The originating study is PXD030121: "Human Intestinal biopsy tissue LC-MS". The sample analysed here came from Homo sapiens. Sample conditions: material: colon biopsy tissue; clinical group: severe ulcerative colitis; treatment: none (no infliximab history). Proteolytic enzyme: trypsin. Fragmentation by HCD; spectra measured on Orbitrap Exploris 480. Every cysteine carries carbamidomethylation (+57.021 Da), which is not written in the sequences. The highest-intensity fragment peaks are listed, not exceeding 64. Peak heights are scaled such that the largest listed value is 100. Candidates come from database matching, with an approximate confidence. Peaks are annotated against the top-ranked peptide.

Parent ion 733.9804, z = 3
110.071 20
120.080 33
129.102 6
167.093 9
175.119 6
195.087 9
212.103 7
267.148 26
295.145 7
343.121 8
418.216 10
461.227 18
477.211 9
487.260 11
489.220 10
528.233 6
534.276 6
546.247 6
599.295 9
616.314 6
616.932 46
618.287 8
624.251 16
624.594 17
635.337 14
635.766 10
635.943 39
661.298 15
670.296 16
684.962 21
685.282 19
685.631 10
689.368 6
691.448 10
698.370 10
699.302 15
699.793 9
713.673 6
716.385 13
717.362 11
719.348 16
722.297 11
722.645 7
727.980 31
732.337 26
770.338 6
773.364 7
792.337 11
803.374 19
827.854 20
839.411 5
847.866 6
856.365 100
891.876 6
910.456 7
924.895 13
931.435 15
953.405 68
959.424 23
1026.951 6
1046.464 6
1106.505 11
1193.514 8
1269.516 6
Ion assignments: 110.071: Imm-H, 120.080: Imm-F, 167.093: int(GH-28), 175.119: y1, 195.087: int(GH), 267.148: a2, 295.145: b2, 418.216: y3, 461.227: a4, 489.220: b4, 528.233: b5-18, 546.247: b5, 616.932: y17(3+), 635.943: y18(3+), 661.298: y5, 684.962: y19(3+), 699.302: b13(2+), 727.980: p-18(3+), 732.337: y6, 770.338: b15(2+), 792.337: y14(2+), 803.374: y7, 827.854: y15(2+), 847.866: y16-17(2+), 856.365: y16(2+), 891.876: b17(2+), 924.895: y17(2+), 931.435: y8, 953.405: y18(2+), 1026.951: y19(2+), 1046.464: y9, 1269.516: b12
Candidates:
1. FFGHGAEDSLADQAANEWGR with a sodium ion in place of a proton (+21.982 Da) (unlocalised): good, 90%
Protein's organism: Homo sapiens